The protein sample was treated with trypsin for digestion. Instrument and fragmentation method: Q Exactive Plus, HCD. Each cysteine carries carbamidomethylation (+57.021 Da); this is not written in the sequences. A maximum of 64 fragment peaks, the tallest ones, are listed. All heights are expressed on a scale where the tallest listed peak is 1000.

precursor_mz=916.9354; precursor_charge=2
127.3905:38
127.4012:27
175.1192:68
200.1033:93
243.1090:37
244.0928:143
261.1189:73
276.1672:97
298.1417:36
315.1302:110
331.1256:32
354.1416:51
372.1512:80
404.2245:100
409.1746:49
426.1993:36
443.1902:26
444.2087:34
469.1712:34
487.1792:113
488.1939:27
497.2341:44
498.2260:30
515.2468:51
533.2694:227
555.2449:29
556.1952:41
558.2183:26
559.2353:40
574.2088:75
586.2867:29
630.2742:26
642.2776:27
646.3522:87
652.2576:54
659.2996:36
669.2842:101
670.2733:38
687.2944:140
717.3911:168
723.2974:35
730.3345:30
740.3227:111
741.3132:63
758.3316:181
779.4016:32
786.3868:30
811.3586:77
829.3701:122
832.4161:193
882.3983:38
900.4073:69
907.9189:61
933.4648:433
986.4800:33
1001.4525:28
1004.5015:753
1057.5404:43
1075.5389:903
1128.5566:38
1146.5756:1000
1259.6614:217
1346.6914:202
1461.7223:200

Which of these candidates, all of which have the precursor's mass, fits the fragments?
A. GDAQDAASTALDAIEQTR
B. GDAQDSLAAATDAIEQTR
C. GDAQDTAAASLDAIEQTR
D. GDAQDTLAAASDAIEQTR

Candidate B.

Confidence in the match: 0.99
Assigned peaks: 175.1192 [y1]; 276.1672 [y2]; 404.2245 [y3]; 533.2694 [y4]; 646.3522 [y5]; 717.3911 [y6]; 832.4161 [y7]; 933.4648 [y8]; 1004.5015 [y9]; 1075.5389 [y10]; 1146.5756 [y11]; 1259.6614 [y12]; 1346.6914 [y13]; 1461.7223 [y14]; 244.0928 [b3]; 372.1512 [b4]; 487.1792 [b5]; 574.2088 [b6]; 687.2944 [b7]; 758.3316 [b8]; 829.3701 [b9]; 900.4073 [b10]; 1001.4525 [b11]; 1128.5566 [y11-H2O]; 786.3868 [y15-H2O(2+)]; 354.1416 [b4-H2O]; 469.1712 [b5-H2O]; 556.1952 [b6-H2O]; 669.2842 [b7-H2O]; 670.2733 [b7-NH3]; 740.3227 [b8-H2O]; 811.3586 [b9-H2O]; 882.3983 [b10-H2O]; 659.2996 [a7]; 730.3345 [a8]; 200.1033 [int(AQ)]; 315.1302 [int(DAQ)]; 331.1256 [int(QDS)]; 444.2087 [int(QDSL)]